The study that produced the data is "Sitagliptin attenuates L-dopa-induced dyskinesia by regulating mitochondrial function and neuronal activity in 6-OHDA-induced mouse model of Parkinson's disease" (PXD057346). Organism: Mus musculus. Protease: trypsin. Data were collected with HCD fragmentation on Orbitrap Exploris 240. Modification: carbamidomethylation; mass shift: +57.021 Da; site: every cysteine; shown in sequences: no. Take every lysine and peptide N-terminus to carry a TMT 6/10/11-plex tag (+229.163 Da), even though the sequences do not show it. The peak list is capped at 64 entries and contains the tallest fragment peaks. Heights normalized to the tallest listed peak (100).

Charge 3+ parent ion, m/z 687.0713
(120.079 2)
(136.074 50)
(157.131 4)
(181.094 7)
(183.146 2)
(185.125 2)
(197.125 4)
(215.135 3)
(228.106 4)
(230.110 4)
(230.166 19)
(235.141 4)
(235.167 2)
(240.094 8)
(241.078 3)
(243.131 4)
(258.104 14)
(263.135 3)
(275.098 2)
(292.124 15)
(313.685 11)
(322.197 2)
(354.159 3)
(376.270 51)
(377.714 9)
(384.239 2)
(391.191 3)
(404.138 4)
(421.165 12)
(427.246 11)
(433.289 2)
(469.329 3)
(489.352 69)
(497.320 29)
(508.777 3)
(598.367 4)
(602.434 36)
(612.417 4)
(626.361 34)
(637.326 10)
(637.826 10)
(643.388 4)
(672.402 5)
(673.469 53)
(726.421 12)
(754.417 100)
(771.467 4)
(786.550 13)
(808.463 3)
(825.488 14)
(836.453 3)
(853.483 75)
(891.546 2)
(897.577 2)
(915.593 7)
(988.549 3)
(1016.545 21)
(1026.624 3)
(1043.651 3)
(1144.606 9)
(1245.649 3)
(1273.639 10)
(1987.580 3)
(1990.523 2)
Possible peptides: {"GPIEQVYQEIAILK": "99%"}
Explained intensity: 87%; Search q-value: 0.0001; Species: Mus musculus; Measured neutral mass: 2058.192 Da; Order not shown by the fragments: G1-P2
Labelled peaks: 136.074 is imm Y; 157.131 is int(IA-CO); 185.125 is int(IA); 215.135 is int(IE-CO); 230.110 is int(EQ-CO); 230.166 is intact tag; 235.141 is int(VY-CO); 240.094 is int(EQ-H2O); 243.131 is int(IE); 258.104 is int(EQ); 263.135 is int(VY); 292.124 is int(YQ); 376.270 is y1+; 384.239 is b2+; 391.191 is int(QVY); 421.165 is int(YQE); 427.246 is int(EIAI); 469.329 is a3+; 489.352 is y2+; 497.320 is b3+; 598.367 is a4+; 602.434 is y3+; 626.361 is b4+; 673.469 is y4+; 726.421 is a5+; 754.417 is b5+; 786.550 is y5+; 825.488 is a6+; 836.453 is b6-NH3+; 853.483 is b6+; 897.577 is y6-H2O+; 915.593 is y6+; 988.549 is a7+; 1016.545 is b7+; 1026.624 is y7-NH3+; 1043.651 is y7+; 1144.606 is b8+; 1245.649 is a9+; 1273.639 is b9+